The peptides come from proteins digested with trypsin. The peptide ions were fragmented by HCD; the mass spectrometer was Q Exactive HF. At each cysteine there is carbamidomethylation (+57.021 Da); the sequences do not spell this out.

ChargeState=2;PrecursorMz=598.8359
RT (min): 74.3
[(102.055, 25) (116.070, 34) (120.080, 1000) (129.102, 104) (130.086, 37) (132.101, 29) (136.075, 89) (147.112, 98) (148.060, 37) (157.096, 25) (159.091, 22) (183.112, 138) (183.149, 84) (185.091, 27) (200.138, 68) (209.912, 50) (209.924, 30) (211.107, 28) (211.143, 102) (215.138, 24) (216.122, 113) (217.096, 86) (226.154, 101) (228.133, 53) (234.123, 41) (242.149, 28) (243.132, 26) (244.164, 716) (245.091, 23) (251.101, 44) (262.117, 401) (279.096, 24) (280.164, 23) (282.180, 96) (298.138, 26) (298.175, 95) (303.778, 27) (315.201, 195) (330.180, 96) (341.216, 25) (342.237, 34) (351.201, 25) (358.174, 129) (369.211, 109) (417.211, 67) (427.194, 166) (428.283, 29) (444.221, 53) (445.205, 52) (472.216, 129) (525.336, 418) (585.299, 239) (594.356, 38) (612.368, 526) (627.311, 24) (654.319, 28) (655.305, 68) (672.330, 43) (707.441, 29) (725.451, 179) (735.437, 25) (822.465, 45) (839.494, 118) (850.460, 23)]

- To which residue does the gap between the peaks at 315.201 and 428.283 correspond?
  The spacing of 113.082 matches leucine or isoleucine (L/I), whose residue mass is 113.084.

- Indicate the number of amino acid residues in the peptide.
  Number of residues: 11.

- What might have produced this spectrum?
  [Gln->pyro-Glu]-QVFNLSPLAPK (0.99)

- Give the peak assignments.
  147.112 -> y1, 244.164 -> y2, 315.201 -> y3, 428.283 -> y4, 525.336 -> y5, 612.368 -> y6, 725.451 -> y7, 839.494 -> y8, 211.107 -> b2, 358.174 -> b3, 472.216 -> b4, 585.299 -> b5, 672.330 -> b6, 129.102 -> y1-H2O, 130.086 -> y1-NH3, 226.154 -> y2-H2O, 298.175 -> y3-NH3, 594.356 -> y6-H2O, 707.441 -> y7-H2O, 822.465 -> y8-NH3, 654.319 -> b6-H2O, 655.305 -> b6-NH3, 183.112 -> a2, 330.180 -> a3, 444.221 -> a4, 157.096 -> int SP-CO, 183.149 -> int PL-CO, 185.091 -> int SP, 200.138 -> int NL-CO, 211.143 -> int PL, 228.133 -> int NL, 234.123 -> int FN-CO, 262.117 -> int FN, 282.180 -> int PLA, 369.211 -> int SPLA, 120.080 -> immonium F

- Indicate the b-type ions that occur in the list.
  b2, b3, b4, b5 and b6.

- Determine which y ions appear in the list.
  y1, y2, y3, y4, y5, y6, y7 and y8.

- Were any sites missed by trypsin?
  No, none.

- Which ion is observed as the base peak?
  The m/z 120.080 peak is immonium F, meaning the immonium ion of phenylalanine.